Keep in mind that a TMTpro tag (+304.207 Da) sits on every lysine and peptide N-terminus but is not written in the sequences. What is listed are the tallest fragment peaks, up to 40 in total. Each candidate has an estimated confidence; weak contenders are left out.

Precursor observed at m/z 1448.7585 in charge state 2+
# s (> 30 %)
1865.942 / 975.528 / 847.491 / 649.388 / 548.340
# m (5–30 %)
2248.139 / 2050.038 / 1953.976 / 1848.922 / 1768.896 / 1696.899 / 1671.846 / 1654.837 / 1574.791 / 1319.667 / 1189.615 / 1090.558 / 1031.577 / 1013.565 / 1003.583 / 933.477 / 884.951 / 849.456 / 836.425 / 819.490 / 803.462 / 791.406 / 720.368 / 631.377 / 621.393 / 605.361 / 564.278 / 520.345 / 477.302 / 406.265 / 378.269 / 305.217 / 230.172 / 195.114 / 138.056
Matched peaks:
564.278,y_6
720.368,y_8
791.406,y_9
975.528,y_11
1090.558,y_12
1319.667,y_14
1574.791,y_17
1671.846,y_18
836.425,y_18++
1768.896,y_19
884.951,y_19++
1865.942,y_20
933.477,y_20++
2050.038,y_22
2248.139,y_24
406.265,b_1
477.302,b_2
548.340,b_3
649.388,b_4
847.491,b_6
1031.577,b_8
1848.922,y_20-NH3
631.377,b_4-H2O
1013.565,b_8-H2O
378.269,a_1
520.345,a_3
621.393,a_4
819.490,a_6
1003.583,a_8
195.114,PP internal
305.217,whole tag
Sequence: TAATPTPSPPPPGTTQDALAGVGSTGSR
Chance of being right: 0.99
Modified residues: only the fixed ones; Molecular formula: C117[13C]7H203N33[15N]2O44; Monoisotopic mass: 2895.4899 Da; Intensity explained: 91%; Cleavages seen: 15 of 27; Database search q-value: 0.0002; Source protein: Multiple C2 and transmembrane domain-containing protein 1 (Mctp1, E9PV86); Location: 49-76; Organism: Mus musculus; Measured neutral mass: 2895.502 Da

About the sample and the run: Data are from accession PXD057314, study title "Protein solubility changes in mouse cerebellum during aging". Sample from Mus musculus. Conditions of this sample: run type: fraction series; material: cerebellum; fraction: 54. Proteins were proteolysed with trypsin. These are HCD spectra acquired on Orbitrap Exploris 480.